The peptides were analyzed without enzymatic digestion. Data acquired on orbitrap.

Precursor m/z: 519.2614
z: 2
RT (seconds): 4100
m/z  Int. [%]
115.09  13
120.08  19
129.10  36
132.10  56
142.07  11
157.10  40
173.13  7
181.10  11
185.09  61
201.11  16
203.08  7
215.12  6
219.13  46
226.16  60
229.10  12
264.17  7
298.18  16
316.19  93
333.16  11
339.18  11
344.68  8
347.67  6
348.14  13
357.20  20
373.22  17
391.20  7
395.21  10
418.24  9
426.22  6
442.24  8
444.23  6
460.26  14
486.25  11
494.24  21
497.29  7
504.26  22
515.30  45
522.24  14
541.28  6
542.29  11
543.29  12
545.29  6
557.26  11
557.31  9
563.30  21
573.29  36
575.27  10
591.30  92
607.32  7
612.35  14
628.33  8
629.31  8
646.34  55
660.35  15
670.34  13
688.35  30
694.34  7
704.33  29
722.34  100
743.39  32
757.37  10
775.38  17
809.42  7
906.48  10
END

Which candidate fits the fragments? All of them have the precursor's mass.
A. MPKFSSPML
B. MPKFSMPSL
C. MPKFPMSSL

Option B, MPKFSMPSL. The b and y ions that match come to 8 for A, 10 for B and 7 for C.

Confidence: firm, 99%
Assignments: 120.08 imm F, 132.10 y_1, 157.10 int PS-CO, 185.09 int PS, 201.11 a_2, 219.13 y_2, 226.16 int PK, 229.10 b_2, 298.18 y_3-H2O, 316.19 y_3, 339.18 b_3-H2O, 357.20 b_3, 373.22 int PKF, 460.26 int PKFS, 486.25 b_4-H2O, 494.24 int KFSM, 504.26 b_4, 563.30 a_5, 573.29 b_5-H2O, 591.30 b_5, 688.35 int PKFSMP, 694.34 a_6, 704.33 b_6-H2O, 722.34 b_6, 809.42 y_7, 906.48 y_8